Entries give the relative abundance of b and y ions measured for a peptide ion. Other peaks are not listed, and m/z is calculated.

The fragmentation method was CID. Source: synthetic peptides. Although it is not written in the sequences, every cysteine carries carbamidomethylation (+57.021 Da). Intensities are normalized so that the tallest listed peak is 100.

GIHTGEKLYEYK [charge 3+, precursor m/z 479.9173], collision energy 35
{147.113, 2} [y(1)],{171.113, 4} [b(2)],{308.172, 11} [b(3)],{310.176, 72} [y(2)],{358.187, 16} [y(5)++],
{362.193, 2} [b(7)++],{409.219, 16} [b(4)],{418.735, 11} [b(8)++],{422.234, 6} [y(6)++],{439.219, 6} [y(3)],
{466.241, 2} [b(5)],{486.755, 2} [y(7)++],{500.267, 5} [b(9)++],{515.266, 9} [y(8)++],{564.788, 62} [b(10)++],
{565.790, 62} [y(9)++],{595.283, 12} [b(6)],{602.282, 35} [y(4)],{634.320, 100} [y(10)++],{646.320, 11} [b(11)++],
{715.366, 17} [y(5)],{723.378, 11} [b(7)],{836.462, 2} [b(8)],{1029.525, 1} [y(8)]

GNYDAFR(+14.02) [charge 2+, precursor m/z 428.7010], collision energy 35
{172.072, 34} [b(2)],{189.135, 16} [y(1)],{335.135, 36} [b(3)],{336.203, 41} [y(2)],{343.169, 27} [y(5)++],
{400.190, 5} [y(6)++],{407.240, 78} [y(3)],{450.162, 13} [b(4)],{521.199, 12} [b(5)],{522.267, 93} [y(4)],
{668.267, 5} [b(6)],{685.330, 100} [y(5)]

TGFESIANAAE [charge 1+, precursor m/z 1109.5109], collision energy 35
{435.187, 4} [b(4)],{475.215, 3} [y(5)],{522.219, 2} [b(5)],{588.299, 4} [y(6)],{635.304, 8} [b(6)],
{675.331, 6} [y(7)],{706.341, 11} [b(7)],{804.373, 6} [y(8)],{820.384, 11} [b(8)],{891.421, 100} [b(9)],
{951.442, 3} [y(9)],{962.458, 88} [b(10)]

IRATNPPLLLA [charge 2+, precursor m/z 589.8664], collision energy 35
{203.139, 3} [y(2)],{316.223, 1} [y(3)],{432.259, 3} [b(8)++],{488.801, 30} [b(9)++],{545.343, 100} [b(10)++],
{556.320, 14} [b(5)],{623.413, 14} [y(6)],{653.373, 1} [b(6)],{863.510, 6} [b(8)],{976.594, 18} [b(9)]

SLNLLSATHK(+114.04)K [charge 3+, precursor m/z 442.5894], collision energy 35
{201.123, 7} [b(2)],{315.166, 1} [b(3)],{349.701, 2} [y(5)++],{393.217, 4} [y(6)++],{428.250, 2} [b(4)],
{449.759, 3} [y(7)++],{506.301, 7} [y(8)++],{563.322, 100} [y(9)++]

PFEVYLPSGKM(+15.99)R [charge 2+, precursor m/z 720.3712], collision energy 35
{245.128, 9} [b(2)],{346.181, 2} [y(6)++],{374.171, 20} [b(3)],{473.239, 23} [b(4)],{507.271, 2} [y(4)],
{533.789, 4} [y(9)++],{594.303, 3} [y(5)],{598.311, 12} [y(10)++],{636.303, 20} [b(5)],{671.845, 4} [y(11)++],
{691.356, 100} [y(6)],{749.387, 32} [b(6)],{804.440, 30} [y(7)],{846.440, 1} [b(7)],{933.472, 1} [b(8)],
{967.503, 47} [y(8)],{1066.571, 11} [y(9)],{1118.588, 1} [b(10)],{1195.614, 6} [y(10)],{1265.623, 1} [b(11)]

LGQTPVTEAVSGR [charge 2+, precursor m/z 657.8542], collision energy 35
{299.171, 5} [b(3)],{319.172, 10} [y(3)],{400.219, 17} [b(4)],{418.241, 5} [y(4)],{458.248, 3} [y(9)++],
{489.278, 8} [y(5)],{508.772, 3} [y(10)++],{572.801, 5} [y(11)++],{596.340, 3} [b(6)],{601.312, 4} [y(12)++],
{618.321, 5} [y(6)],{697.388, 1} [b(7)],{719.368, 12} [y(7)],{818.437, 3} [y(8)],{826.430, 3} [b(8)],
{897.468, 2} [b(9)],{915.489, 100} [y(9)],{996.536, 8} [b(10)],{1016.537, 21} [y(10)],{1083.568, 2} [b(11)]

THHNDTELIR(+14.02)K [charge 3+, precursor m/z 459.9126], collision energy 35
{188.590, 2} [b(3)++],{215.660, 2} [y(3)++],{239.114, 27} [b(2)],{245.611, 2} [b(4)++],{272.202, 10} [y(4)++],
{303.125, 9} [b(5)++],{317.230, 3} [y(2)],{336.724, 3} [y(5)++],{353.649, 6} [b(6)++],{376.173, 6} [b(3)],
{387.248, 24} [y(6)++],{418.170, 12} [b(7)++],{430.314, 18} [y(3)],{444.761, 10} [y(7)++],{474.712, 9} [b(8)++],
{490.216, 1} [b(4)],{501.783, 12} [y(8)++],{531.254, 2} [b(9)++],{543.398, 16} [y(4)],{570.312, 100} [y(9)++],
{605.243, 11} [b(5)],{616.313, 7} [b(10)++],{638.841, 4} [y(10)++],{672.440, 8} [y(5)],{773.488, 3} [y(6)],
{835.333, 4} [b(7)],{888.515, 1} [y(7)],{1002.558, 1} [y(8)]

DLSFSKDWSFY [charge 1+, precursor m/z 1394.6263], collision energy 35
{463.219, 1} [b(4)],{550.251, 6} [b(5)],{678.346, 8} [b(6)],{717.288, 2} [y(5)],{793.373, 35} [b(7)],
{845.383, 14} [y(6)],{932.415, 24} [y(7)],{979.452, 55} [b(8)],{1066.484, 36} [b(9)],{1079.483, 15} [y(8)],
{1166.515, 21} [y(9)],{1213.552, 100} [b(10)],{1279.599, 53} [y(10)]

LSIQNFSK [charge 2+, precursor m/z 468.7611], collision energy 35
{147.113, 2} [y(1)],{201.123, 30} [b(2)],{234.145, 11} [y(2)],{314.207, 2} [b(3)],{368.703, 59} [y(6)++],
{381.213, 6} [y(3)],{412.219, 6} [y(7)++],{442.266, 10} [b(4)],{495.256, 35} [y(4)],{556.309, 2} [b(5)],
{623.315, 62} [y(5)],{703.377, 3} [b(6)],{736.399, 100} [y(6)],{790.409, 3} [b(7)],{823.431, 44} [y(7)]

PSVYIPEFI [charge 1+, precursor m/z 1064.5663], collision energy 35
{447.224, 23} [b(4)],{505.266, 100} [y(4)],{560.308, 67} [b(5)],{618.350, 13} [y(5)],{657.361, 7} [b(6)],
{781.413, 5} [y(6)],{786.403, 11} [b(7)],{933.472, 44} [b(8)]